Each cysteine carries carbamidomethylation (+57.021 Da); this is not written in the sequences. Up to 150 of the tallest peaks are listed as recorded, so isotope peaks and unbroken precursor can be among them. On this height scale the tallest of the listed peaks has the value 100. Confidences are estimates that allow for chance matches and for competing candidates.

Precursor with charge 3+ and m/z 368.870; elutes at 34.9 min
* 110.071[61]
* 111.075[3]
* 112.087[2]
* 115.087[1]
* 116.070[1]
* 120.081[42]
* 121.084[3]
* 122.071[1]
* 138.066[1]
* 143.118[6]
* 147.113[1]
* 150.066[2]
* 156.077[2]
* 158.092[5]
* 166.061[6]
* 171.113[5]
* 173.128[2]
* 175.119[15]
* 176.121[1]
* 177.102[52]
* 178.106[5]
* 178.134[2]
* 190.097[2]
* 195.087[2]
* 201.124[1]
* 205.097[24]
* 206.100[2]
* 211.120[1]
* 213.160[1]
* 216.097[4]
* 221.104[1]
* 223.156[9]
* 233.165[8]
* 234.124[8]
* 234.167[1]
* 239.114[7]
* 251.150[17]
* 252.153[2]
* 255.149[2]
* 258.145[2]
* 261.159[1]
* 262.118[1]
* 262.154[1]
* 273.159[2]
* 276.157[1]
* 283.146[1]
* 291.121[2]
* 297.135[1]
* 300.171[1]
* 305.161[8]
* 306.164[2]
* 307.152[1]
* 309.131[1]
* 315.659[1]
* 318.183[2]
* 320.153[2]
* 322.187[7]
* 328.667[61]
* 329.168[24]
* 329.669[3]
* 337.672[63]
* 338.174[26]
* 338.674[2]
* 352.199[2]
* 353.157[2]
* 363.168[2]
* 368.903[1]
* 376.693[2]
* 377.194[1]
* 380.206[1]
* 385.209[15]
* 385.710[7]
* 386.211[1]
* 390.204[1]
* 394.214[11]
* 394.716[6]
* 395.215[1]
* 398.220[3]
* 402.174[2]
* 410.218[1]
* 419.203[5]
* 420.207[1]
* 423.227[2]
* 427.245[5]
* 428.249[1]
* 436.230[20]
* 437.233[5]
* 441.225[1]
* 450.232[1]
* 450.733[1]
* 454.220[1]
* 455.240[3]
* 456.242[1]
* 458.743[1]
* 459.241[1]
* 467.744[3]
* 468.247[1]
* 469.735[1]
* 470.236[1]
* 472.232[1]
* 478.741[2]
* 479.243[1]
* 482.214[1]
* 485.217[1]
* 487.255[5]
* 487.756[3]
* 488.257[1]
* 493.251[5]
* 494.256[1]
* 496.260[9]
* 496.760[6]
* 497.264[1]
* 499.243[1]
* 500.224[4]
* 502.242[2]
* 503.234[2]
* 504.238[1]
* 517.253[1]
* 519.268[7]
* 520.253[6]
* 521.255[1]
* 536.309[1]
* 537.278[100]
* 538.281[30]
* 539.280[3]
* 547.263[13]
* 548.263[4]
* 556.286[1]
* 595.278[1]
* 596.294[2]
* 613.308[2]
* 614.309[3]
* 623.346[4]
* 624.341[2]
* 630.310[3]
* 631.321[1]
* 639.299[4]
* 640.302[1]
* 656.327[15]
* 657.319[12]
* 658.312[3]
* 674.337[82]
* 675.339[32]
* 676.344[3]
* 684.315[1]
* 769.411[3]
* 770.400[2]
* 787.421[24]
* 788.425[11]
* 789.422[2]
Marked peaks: {"110.07": "imm. H", "111.08": "imm. H isotope", "112.09": "imm. R-NH3", "120.08": "imm. F", "121.08": "imm. F isotope", "143.12": "a2+", "158.09": "y1-NH3+", "171.11": "b2+", "175.12": "y1+", "176.12": "y1+ isotope", "177.10": "int. GF-CO", "178.11": "int. GF-CO isotope", "205.10": "int. GF", "206.10": "int. GF isotope", "211.12": "int. HT-CO", "216.10": "int. TN", "221.10": "int. HT-H2O", "223.16": "int. LH-CO", "233.17": "int. FL-CO", "234.12": "int. NF-CO", "234.17": "int. FL-CO isotope", "239.11": "int. HT", "251.15": "int. LH", "252.15": "int. LH isotope", "261.16": "int. FL", "262.12": "int. NF", "300.17": "b3-H2O+", "305.16": "y2-NH3+", "306.16": "y2-NH3+ isotope", "318.18": "b3+", "322.19": "y2+", "328.67": "y5-H2O++", "329.17": "y5-H2O++ isotope", "329.67": "y5-H2O++ 2nd isotope", "337.67": "y5++", "338.17": "y5++ isotope", "338.67": "y5++ 2nd isotope", "352.20": "int. LHT", "353.16": "int. HTN", "363.17": "int. TNF", "385.21": "y6-H2O++", "385.71": "y6-H2O++ isotope", "386.21": "y6-H2O++ 2nd isotope", "394.21": "y6++", "394.72": "y6++ isotope", "395.22": "y6++ 2nd isotope", "398.22": "int. FLH", "419.20": "y3-NH3+", "420.21": "y3-NH3+ isotope", "436.23": "y3+", "437.23": "y3+ isotope", "455.24": "int. GFLH", "456.24": "int. GFLH isotope", "458.74": "y7-H2O++", "459.24": "y7-H2O++ isotope", "467.74": "y7++", "468.25": "y7++ isotope", "487.26": "y8-H2O++", "487.76": "y8-H2O++ isotope", "488.26": "y8-H2O++ 2nd isotope", "496.26": "y8++", "496.76": "y8++ isotope", "497.26": "y8++ 2nd isotope", "500.22": "int. HTNF", "519.27": "y4-H2O+", "520.25": "y4-NH3+", "521.26": "y4-NH3+ isotope", "537.28": "y4+", "538.28": "y4+ isotope", "539.28": "y4+ 2nd isotope", "656.33": "y5-H2O+", "674.34": "y5+", "675.34": "y5+ isotope", "676.34": "y5+ 2nd isotope", "769.41": "y6-H2O+", "770.40": "y6-NH3+", "787.42": "y6+", "788.43": "y6+ isotope", "789.42": "y6+ 2nd isotope"}
Top hit: LGFLHTNFR
Match confidence: near certain
Formula: C52H77N15O12
Calculated mass: 1103.5876 Da
Share of listed intensity explained: 86%

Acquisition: Conditions of this sample: run type: standard. Fragmentation technique: HCD. Origin: chemical peptide synthesis.